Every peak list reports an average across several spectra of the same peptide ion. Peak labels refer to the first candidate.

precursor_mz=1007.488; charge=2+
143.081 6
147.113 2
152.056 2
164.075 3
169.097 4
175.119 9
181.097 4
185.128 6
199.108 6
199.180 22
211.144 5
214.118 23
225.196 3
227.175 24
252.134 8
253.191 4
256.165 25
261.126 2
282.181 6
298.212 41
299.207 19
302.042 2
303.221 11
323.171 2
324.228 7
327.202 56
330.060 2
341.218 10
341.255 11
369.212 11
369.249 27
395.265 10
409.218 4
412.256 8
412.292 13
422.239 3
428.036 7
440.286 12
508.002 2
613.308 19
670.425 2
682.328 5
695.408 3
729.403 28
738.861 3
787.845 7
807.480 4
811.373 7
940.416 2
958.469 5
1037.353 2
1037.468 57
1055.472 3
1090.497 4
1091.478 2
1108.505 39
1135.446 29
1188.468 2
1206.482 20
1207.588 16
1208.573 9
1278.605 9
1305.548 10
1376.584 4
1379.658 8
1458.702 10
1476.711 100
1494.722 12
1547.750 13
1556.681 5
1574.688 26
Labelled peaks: 175.12 is y1, 409.22 is y3, 613.31 is y5, 1135.45 is y9, 1206.48 is y10, 1305.55 is y11, 1376.58 is y12, 1574.69 is y14, 787.85 is y14++, 227.18 is b2, 298.21 is b3, 369.25 is b4, 440.29 is b5, 682.33 is y6-H3PO4, 811.37 is y7-H3PO4, 940.42 is y8-H3PO4, 1037.47 is y9-H3PO4, 1108.51 is y10-H3PO4, 1188.47 is y10-H2O, 1278.61 is y12-H3PO4, 1379.66 is y13-H3PO4, 1476.71 is y14-H3PO4, 1556.68 is y14-H2O, 738.86 is y14-H3PO4++, 1547.75 is y15-H3PO4, 199.18 is a2, 341.26 is a4, 412.29 is a5, 143.08 is internal-AA, 169.10 is internal-AP, 181.10 is internal-PT-H2O, 185.13 is internal-IA, 199.11 is internal-PT, 214.12 is internal-AAA, 256.17 is internal-IAA, 327.20 is internal-IAAA, 369.21 is internal-PTAV
Putative IDs:
* LIAAAPTAVAPEES[Phospho]GFYAR (99%)
Formula: C88H137N22O30P
Calculated monoisotopic mass: 2012.9609 Da
Explained intensity: 75%
Bonds covered: 11 of 18
Species: Escherichia coli
Order not shown by the fragments: P6-T7, P11-S14, G15-F16, Y17-A18

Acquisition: The specimen is from Escherichia coli. Fragment ions were generated by HCD.